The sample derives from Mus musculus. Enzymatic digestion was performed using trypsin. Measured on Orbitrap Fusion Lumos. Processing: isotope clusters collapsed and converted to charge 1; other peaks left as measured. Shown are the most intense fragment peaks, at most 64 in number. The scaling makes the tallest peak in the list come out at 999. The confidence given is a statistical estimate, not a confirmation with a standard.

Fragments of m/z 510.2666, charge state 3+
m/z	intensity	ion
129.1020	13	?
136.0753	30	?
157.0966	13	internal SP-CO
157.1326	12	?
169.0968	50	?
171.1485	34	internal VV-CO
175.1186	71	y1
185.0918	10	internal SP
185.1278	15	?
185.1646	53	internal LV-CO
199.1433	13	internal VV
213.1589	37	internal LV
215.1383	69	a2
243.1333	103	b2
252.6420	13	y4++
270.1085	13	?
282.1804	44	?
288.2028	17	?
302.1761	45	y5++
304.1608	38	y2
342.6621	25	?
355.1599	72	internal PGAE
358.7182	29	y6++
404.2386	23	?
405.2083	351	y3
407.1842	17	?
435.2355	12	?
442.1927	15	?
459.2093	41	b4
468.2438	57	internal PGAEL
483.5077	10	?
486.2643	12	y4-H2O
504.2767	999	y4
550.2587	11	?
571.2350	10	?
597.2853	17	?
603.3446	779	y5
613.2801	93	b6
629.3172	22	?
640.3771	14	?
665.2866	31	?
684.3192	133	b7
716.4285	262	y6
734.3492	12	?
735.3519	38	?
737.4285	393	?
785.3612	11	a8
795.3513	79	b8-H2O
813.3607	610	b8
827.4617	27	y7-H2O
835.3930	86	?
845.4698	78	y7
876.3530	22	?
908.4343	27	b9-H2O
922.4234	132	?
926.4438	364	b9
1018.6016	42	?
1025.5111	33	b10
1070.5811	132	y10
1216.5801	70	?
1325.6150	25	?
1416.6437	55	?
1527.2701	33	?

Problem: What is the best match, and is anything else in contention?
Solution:
  IEESPGAELVVTER (confidence 99%)

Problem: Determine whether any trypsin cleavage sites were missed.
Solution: None were missed.